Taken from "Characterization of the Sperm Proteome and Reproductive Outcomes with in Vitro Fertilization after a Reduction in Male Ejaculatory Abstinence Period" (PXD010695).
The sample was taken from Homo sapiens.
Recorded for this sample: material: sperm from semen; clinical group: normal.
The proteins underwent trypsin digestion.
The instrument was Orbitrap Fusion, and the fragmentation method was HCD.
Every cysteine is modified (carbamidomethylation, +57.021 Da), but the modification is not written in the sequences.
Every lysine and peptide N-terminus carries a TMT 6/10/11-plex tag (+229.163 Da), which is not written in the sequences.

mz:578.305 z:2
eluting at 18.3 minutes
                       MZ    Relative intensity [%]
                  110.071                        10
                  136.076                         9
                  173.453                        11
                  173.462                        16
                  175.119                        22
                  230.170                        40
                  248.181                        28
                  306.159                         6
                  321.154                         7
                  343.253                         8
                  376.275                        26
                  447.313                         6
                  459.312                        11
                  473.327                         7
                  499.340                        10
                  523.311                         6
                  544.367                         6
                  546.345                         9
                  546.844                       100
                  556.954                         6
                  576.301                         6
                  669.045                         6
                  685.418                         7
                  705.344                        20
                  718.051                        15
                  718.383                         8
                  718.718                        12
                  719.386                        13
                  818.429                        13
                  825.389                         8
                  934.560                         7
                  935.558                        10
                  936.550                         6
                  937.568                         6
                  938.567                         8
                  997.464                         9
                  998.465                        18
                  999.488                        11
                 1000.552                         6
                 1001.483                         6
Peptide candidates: {"TMNEIYR": "firm, 98%"}
Elemental formula: C47[13C]4H83N12[15N]O15S; Calculated monoisotopic mass: 1154.5957 Da; Explained intensity: 23%; Bond coverage: 5 of 6; Source protein: Clustered mitochondria protein homolog (CLUH, O75153); Position in protein: 1207-1213; Taxon: Homo sapiens
Peak assignments: 175.119 -> y1 +R; 825.389 -> y6; 576.301 -> b3 +TMN; 705.344 -> b4 +E; 818.429 -> b5 +I; 321.154 -> y2-NH3; 136.076 -> imm. Y; 230.170 -> tag ion